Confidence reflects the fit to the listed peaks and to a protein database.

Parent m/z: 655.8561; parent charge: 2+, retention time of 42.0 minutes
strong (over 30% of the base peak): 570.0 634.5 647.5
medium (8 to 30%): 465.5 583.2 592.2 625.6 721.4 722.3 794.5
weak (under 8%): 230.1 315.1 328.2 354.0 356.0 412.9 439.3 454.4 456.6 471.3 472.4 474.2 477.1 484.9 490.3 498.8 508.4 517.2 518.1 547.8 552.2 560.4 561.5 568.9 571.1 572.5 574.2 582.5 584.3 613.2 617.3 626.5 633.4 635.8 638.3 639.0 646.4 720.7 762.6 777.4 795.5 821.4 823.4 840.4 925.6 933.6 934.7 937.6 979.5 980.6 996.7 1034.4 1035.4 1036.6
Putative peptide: (+43.01)-EGMRPLLRPAQ (likely)
Observed mass: 1309.698 Da
Identified fragments:
y3	315.1
y4	471.3
b4	517.2
b4 iso1	518.1
y10 2+	570.0
b10 2+	583.2
y7-NH3	777.4
y7	794.5
y7 iso1	795.5
b7	840.4
b8-NH3	979.5
b8-NH3 iso1	980.6

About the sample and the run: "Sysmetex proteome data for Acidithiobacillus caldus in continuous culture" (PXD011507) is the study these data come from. The biological material was derived from Acidithiobacillus caldus. The sample: strain: DSM 8584; genome: GCF_000175575.2; setting: axenic continuous culture, 38 °C; medium: Mackintosh basal salt medium with 5 mM potassium tetrathionate, pH 2.0. Cleaved with trypsin. Acquisition: CID on LTQ Orbitrap Elite. Low-resolution MS/MS; allow 0.5 m/z on fragment masses.